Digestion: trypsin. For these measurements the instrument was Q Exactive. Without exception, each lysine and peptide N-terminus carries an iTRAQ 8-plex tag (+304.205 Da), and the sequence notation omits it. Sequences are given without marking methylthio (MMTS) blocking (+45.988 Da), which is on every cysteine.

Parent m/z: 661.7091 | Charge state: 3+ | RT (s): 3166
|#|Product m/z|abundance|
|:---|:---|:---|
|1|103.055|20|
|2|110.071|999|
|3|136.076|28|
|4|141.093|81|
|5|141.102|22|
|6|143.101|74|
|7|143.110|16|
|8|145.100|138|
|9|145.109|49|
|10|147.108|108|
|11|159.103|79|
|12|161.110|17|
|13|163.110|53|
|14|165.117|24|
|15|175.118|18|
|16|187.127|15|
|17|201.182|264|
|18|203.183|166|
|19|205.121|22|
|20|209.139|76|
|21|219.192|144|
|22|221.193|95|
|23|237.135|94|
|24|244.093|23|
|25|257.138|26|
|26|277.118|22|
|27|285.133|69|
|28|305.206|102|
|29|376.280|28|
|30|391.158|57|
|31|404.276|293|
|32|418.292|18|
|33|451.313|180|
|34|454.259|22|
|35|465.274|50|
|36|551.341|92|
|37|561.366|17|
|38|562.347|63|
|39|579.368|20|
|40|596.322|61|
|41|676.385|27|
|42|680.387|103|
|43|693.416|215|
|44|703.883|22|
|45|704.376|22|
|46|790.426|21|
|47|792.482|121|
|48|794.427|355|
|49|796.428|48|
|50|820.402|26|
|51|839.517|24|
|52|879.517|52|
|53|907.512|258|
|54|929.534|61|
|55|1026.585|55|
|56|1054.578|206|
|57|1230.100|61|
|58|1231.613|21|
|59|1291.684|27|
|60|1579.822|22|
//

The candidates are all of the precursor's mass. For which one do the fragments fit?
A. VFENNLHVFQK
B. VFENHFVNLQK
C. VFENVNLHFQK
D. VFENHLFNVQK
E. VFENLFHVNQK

Option E.

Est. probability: 99%
Fragment ions:
mz,ion
451.313,y1
579.368,y2
693.416,y3
792.482,y4
929.534,y5
465.274,y5(2+)
1579.822,y10
790.426,y10(2+)
404.276,b1
551.341,b2
680.387,b3
794.427,b4
907.512,b5
1054.578,b6
596.322,b7(2+)
562.347,y2-NH3
676.385,y3-NH3
376.280,a1
879.517,a5
1026.585,a6
209.139,internal HV-CO
237.135,internal HV
244.093,internal EN
257.138,internal FH-CO
277.118,internal FE
285.133,internal FH
391.158,internal FEN
110.071,H immonium